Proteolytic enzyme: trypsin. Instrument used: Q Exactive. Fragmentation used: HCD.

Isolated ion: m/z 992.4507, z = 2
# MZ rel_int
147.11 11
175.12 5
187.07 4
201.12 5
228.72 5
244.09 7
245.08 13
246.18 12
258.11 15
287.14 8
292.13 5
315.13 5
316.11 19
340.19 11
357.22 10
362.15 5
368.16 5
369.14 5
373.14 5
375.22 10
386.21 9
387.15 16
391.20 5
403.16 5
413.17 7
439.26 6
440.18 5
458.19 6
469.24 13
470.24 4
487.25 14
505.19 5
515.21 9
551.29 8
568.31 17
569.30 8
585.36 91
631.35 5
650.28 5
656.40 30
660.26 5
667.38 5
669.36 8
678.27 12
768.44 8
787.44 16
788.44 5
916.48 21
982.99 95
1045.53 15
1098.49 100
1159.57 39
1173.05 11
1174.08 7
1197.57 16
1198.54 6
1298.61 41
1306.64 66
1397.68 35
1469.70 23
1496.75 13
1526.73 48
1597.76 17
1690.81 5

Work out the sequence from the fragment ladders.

From precursor m/z 992.4507 and charge 2+, the neutral mass comes to 1982.887 Da.

y series, C-terminal residue first, counted from water plus a proton (19.018):
y1 147.11: +128.09 = K
y2 246.18: +99.07 = V
y3 375.22: +129.04 = E
y5 585.36: +210.14 = tentatively L/I + P, order unknown
y6 656.40: +71.04 = A
y7 787.44: +131.04 = M
y8 916.48: +129.04 = E
y9 1045.53: +129.05 = E
y10 1159.57: +114.04 = N
y11 1306.64: +147.07 = F
y12 1469.70: +163.06 = Y
y13 1526.73: +57.03 = G
y14 1597.76: +71.03 = A
Difference between MH+ and the last y ion: 386.13 = a gap (residues unknown)

b ions in order from the N-terminus, measured from a proton (1.007):
b ion 258.11: +257.10 = tentatively A + W, or C(+57.02) + P, or E + Q, order unknown
b ion 387.15: +129.04 = E
b ion 458.19: +71.04 = A
b ion 515.21: +57.02 = G
b ion 678.27: +163.06 = Y

Together the steps give {257.10}EAGYFNEEMA{210.14}EVK, with each open stretch written as its mass.

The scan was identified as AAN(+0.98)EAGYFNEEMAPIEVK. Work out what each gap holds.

257.10: AAN(+0.98), 257.101 by calculation
210.14: PI, 210.137 by calculation
Peptide mass: 1982.893 Da (calculated).

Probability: 95%
Fragment ions: y1 = 147.11; int AN(+0.98) = 187.07; int NE = 244.09; int N(+0.98)E = 245.08; y2 = 246.18; b3 = 258.11; int AGY = 292.13; int AN(+0.98)E = 316.11; int PIE = 340.19; y3-H2O = 357.22; int GYF = 368.16; b4-H2O = 369.14; int NEE = 373.14; y3 = 375.22; b4 = 387.15; int PIEV = 439.26; b5-H2O = 440.18; b5 = 458.19; b6 = 515.21; y5 = 585.36; a7 = 650.28; y6 = 656.40; b7-H2O = 660.26; b7 = 678.27; y7 = 787.44; y8 = 916.48; y9 = 1045.53; y10 = 1159.57; y11 = 1306.64; y12 = 1469.70; y13 = 1526.73; y14 = 1597.76